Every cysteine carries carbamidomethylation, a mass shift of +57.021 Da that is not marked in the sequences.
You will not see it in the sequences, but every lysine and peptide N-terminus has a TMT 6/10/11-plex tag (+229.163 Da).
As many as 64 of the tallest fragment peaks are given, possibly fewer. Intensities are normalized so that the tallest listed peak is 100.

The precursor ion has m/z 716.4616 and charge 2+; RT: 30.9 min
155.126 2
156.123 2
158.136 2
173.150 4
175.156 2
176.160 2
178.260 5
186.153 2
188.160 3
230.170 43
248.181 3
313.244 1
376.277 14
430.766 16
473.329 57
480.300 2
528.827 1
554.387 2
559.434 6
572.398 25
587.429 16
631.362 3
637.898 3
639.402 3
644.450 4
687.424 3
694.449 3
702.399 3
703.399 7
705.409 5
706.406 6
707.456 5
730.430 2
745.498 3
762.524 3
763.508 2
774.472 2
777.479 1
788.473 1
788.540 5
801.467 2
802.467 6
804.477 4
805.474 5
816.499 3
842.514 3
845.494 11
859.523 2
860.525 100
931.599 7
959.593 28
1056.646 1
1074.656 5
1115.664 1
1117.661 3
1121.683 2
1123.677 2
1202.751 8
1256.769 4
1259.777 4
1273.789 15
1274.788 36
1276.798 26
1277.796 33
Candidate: KGTDVPK
Conf.: 99%
Formula: C56[13C]12H117N12[15N]3O17
Monoisotopic mass: 1430.9065 Da
Precursor mass error: +1.5 ppm
Precursor neutral mass: 1430.909 Da
Order taken from the database: none
Assigned peaks: 860.525 b4 | 473.329 y2 | 230.170 whole tag | 959.593 b5 | 572.398 y3 | 430.766 b4²⁺ | 587.429 b1 | 376.277 y1 | 845.494 y6 | 931.599 a5 | 559.434 a1 | 707.456 parent-H2O²⁺ | 644.450 b2 | 745.498 b3 | 687.424 y4 | 842.514 b4-H2O | 480.300 b5²⁺ | 554.387 y3-H2O | 788.473 y5 | 528.827 b6²⁺ | 1056.646 b6

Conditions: Biological source: Cricetulus griseus. RIPA lysis, DTT/iodoacetamide, SP3 cleanup, on-bead trypsin digestion, TMT10plex labelling, pooling, basic reversed-phase fractionation into 24 fractions; nanoLC C18 90 min gradient, Orbitrap Fusion Lumos, data-dependent top-15 HCD MS2. Digestion protease: trypsin. Instrument = Orbitrap Fusion Lumos; fragmentation = HCD.